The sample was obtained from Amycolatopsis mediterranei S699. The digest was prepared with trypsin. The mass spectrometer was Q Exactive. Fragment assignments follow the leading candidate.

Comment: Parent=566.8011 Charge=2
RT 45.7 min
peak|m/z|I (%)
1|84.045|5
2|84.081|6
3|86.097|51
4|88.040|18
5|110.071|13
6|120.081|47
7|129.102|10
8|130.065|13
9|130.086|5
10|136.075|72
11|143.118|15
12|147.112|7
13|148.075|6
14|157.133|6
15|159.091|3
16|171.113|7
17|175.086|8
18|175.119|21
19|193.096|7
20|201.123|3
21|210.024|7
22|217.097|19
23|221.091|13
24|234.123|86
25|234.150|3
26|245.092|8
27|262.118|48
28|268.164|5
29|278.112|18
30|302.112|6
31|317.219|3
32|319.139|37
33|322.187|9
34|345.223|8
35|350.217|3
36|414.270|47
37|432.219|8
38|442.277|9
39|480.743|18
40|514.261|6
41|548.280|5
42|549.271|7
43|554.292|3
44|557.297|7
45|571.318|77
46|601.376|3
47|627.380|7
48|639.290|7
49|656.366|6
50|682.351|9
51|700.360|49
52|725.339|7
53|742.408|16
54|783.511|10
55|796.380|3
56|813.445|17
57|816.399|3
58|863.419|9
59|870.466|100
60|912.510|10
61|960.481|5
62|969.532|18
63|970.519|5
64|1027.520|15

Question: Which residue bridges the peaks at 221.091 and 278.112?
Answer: The peaks are 57.021 apart, matching glycine (G) with residue mass 57.021.

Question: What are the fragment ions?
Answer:
147.11 → y_1 +K
317.22 → y_3 +GI
414.27 → y_4 +P
627.38 → y_6 +NV
742.41 → y_7 +D
912.51 → y_9 +GL
969.53 → y_10 +G
221.09 → b_2 +YG
278.11 → b_3 +G
129.10 → y_1-18
130.09 → y_1-17
193.10 → a_2
268.16 → int PGI
84.08 → imm K-17
86.10 → imm L/I
88.04 → imm D
136.08 → imm Y

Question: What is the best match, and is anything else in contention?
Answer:
  YGGLDNVPGIK, probability 0.99
Likely co-fragmented peptide: NFGIEPEAVR (2+), giving y_1 175.12, b_2 262.12, b_3 319.14, y_3 345.22, b_4 432.22, y_5 571.32, y_6 700.36, y_7 813.45, y_8 870.47